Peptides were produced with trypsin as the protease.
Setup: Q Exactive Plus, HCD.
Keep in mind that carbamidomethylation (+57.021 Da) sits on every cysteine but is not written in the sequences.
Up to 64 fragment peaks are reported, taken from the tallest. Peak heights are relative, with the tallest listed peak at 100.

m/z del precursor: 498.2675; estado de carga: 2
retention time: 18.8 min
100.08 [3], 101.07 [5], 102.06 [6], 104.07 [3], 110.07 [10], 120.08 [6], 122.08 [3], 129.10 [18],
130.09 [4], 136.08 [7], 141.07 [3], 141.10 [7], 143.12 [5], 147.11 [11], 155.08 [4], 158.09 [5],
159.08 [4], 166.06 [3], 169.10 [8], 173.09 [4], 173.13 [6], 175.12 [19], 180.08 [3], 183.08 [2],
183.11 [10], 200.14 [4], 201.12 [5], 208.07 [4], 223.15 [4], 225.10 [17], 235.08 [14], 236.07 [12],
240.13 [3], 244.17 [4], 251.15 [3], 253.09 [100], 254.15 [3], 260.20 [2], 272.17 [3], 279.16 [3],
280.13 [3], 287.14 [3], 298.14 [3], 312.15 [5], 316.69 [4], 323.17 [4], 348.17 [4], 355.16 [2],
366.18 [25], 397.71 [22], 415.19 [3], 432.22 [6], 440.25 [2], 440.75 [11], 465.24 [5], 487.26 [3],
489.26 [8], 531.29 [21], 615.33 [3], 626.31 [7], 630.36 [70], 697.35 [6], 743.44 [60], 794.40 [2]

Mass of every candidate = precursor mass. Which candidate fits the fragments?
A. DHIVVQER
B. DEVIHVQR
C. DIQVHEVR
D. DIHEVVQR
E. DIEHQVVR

Answer: A

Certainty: very high, 99%
Assignments: 101.07 [immonium Q], 102.06 [immonium E], 110.07 [immonium H], 158.09 [y1-NH3], 175.12 [y1], 223.15 [internal-HI-CO], 225.10 [a2], 235.08 [b2-H2O], 251.15 [internal-HI], 253.09 [b2], 287.14 [y2-NH3], 348.17 [b3-H2O], 366.18 [b3], 432.22 [y3], 440.75 [y7^2], 465.24 [b4], 489.26 [p-H2O^2], 531.29 [y4], 630.36 [y5], 743.44 [y6]